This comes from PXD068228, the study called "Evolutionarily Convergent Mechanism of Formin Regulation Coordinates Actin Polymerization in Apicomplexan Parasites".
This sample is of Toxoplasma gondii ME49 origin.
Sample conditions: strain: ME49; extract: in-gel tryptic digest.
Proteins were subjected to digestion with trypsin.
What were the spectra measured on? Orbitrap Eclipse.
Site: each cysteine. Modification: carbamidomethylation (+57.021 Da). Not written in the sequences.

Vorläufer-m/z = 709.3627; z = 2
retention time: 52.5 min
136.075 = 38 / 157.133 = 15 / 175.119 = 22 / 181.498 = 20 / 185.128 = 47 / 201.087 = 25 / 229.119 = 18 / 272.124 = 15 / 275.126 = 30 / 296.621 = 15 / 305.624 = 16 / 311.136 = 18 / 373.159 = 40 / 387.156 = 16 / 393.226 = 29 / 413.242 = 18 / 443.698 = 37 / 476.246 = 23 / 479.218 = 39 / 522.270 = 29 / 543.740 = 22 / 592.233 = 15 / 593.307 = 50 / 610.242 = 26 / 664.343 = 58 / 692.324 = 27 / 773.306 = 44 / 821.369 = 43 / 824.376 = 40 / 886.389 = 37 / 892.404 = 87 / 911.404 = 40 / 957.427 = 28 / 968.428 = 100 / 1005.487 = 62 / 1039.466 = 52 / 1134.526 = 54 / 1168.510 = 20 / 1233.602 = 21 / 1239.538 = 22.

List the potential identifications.
IAVELAETDATER
ID confidence: 99%

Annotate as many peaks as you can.
m/z 175.12: y1
m/z 476.25: y4
m/z 692.32: y6
m/z 821.37: y7
m/z 892.40: y8
m/z 1005.49: y9
m/z 1134.53: y10
m/z 1233.60: y11
m/z 185.13: b2
m/z 413.24: b4
m/z 157.13: a2
Probably mixed in: HHSM[Oxidation]TYLAEAGSCAAEFAR, 3+, precursor 708.98. Ions: b2 275.13, y3 393.23, y4 522.27, y5 593.31, b5 610.24, y6 664.34, b6 773.31, y7 824.38, b7 886.39, y8 911.40, b8 957.43, y9 968.43, y10 1039.47, y11 1168.51